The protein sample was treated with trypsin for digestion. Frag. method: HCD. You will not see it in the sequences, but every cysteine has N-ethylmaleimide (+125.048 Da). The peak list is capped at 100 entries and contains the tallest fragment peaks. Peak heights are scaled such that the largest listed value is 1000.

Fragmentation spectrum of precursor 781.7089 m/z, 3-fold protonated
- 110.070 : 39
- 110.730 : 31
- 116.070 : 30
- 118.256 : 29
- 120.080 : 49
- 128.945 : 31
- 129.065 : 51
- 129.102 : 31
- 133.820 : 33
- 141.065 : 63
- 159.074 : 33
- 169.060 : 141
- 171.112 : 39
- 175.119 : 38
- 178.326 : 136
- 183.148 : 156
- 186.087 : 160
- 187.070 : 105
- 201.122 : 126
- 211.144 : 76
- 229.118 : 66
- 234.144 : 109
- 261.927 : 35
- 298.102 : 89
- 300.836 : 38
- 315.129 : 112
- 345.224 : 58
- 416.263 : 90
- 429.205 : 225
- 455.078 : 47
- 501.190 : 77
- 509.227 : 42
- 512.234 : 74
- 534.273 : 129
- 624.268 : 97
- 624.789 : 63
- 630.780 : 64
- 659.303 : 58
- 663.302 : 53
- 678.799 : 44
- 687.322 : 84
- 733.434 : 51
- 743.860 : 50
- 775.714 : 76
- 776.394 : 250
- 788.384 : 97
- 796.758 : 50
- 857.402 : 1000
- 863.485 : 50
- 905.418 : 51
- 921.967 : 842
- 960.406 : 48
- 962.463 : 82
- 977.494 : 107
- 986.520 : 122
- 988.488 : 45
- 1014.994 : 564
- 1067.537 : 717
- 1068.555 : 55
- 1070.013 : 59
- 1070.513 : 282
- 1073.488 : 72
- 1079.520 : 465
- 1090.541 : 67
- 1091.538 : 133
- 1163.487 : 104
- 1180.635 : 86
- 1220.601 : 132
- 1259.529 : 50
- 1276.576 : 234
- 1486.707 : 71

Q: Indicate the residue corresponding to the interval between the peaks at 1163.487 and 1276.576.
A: The two peaks differ by 113.089; this matches leucine or isoleucine (L/I), residue mass 113.084.

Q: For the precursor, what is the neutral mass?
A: Take the m/z, subtract 1.00728, multiply what remains by 3, and you get 2342.105 Da.

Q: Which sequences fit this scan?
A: GQQ[Deamidated]GEPGLHEEIPIPTFYDSK, almost certain, 99%

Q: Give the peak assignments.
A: 110.07 = H immonium, 120.08 = F immonium, 129.10 = y1-H2O, 159.07 = int Q[Deamidated]G-CO, 169.06 = b2-NH3, 171.11 = int GL, 183.15 = int IP-CO, 186.09 = b2, 187.07 = int Q[Deamidated]G, 211.14 = int IP, 234.14 = y2, 298.10 = b3-NH3, 315.13 = b3, 429.21 = y7++, 501.19 = b5, 512.23 = y4, 534.27 = y9++, 624.27 = int PTFYD, 659.30 = y5, 678.80 = b13-NH3++, 687.32 = b13++, 743.86 = b14++, 775.71 = prec-H2O+++, 788.38 = y13++, 857.40 = y7, 905.42 = b9, 921.97 = y16++, 1014.99 = y18++, 1067.54 = y9, 1070.51 = y19-H2O++, 1079.52 = y19++, 1163.49 = b11, 1180.64 = y10, 1276.58 = b12, 1486.71 = b14

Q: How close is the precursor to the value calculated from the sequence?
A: The error is -0.8 ppm relative to the theoretical m/z of 781.7095.

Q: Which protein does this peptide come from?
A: Pyruvate carboxylase (RHTO0S_04e00980g, A0A061ANB3, Rhodotorula toruloides), residues 516 to 536 (shared; other genes: 1).

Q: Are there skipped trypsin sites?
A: No.